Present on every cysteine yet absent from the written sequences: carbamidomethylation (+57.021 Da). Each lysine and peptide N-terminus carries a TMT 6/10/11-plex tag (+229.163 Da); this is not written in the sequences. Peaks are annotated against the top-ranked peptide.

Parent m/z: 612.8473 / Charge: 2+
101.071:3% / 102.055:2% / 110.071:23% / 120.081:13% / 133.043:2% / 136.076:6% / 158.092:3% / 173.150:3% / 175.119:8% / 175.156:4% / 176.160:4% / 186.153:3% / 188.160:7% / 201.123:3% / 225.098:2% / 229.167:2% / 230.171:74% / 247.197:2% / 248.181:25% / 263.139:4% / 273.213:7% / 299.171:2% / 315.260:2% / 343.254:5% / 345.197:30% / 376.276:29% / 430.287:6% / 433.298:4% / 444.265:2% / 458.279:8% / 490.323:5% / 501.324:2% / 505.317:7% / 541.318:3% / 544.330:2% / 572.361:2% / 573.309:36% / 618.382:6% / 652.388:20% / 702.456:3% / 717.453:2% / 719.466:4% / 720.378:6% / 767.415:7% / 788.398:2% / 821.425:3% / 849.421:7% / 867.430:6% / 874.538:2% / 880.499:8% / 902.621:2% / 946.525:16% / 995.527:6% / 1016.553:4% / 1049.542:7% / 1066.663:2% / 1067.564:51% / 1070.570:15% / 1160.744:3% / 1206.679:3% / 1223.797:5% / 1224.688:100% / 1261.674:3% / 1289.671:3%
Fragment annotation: -
Sequences that fit: unidentified
Observed mass: 1223.680 Da

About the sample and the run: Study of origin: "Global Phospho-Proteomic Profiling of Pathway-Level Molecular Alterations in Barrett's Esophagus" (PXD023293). Taxonomy: Homo sapiens. Digested with trypsin. These spectra were measured on Q Exactive HF-X. Charge deconvolution was applied to those fragments whose charge was readable.